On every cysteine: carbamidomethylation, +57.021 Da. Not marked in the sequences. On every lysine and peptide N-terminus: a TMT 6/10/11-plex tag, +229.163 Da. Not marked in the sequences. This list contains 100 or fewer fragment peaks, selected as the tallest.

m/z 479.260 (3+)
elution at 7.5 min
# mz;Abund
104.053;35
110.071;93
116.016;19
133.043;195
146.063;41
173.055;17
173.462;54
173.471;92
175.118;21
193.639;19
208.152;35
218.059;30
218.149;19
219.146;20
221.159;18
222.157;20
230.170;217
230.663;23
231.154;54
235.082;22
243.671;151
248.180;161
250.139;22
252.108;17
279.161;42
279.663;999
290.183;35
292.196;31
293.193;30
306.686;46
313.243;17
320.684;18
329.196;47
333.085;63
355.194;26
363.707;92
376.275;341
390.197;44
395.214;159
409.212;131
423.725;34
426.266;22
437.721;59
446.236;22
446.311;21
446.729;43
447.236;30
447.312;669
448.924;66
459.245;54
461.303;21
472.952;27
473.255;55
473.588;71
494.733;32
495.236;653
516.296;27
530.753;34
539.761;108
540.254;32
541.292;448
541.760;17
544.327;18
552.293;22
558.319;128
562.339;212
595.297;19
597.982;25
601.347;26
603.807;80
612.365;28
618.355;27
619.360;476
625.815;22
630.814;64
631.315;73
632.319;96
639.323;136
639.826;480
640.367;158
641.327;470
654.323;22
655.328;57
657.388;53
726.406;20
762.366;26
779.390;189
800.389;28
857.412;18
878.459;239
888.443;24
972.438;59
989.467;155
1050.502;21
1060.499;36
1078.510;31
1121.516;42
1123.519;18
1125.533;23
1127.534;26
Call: RGN(deam)VCGDAK, secure, 98%
Chemical formula: C53[13C]8H104N16[15N]2O19S; Matched intensity: 60%; Bonds covered: 7 of 8; Protein's organism: Chaetomium thermophilum
Peak identities: 133.043 imm(C(cam)), 173.055 internal GN(deam), 193.639 b1^2, 218.059 internal CG, 230.170 cleaved tag, 279.663 b3^2, 320.684 b4-NH3^2, 329.196 b4^2, 333.085 internal CGD, 376.275 y1, 390.197 y5^2, 409.212 b5^2, 426.266 b2-NH3, 437.721 b6^2, 447.312 y2, 473.255 precursor-H2O^3, 473.588 precursor-NH3^3, 495.236 b7^2, 530.753 b8^2, 541.292 b3-NH3, 544.327 y3-H2O, 558.319 b3, 562.339 y3, 601.347 y4-H2O, 619.360 y4, 657.388 b4, 762.366 y5-NH3, 779.390 y5, 800.389 b5-NH3, 857.412 b6-NH3, 878.459 y6, 972.438 b7-NH3, 989.467 b7, 1050.502 y8, 1060.499 b8

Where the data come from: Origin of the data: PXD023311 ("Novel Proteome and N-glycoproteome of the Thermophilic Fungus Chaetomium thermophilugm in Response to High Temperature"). The sample material stems from Thermochaetoides thermophila. The proteins had been digested by trypsin. Note that the data were acquired on Q Exactive Plus with HCD fragmentation.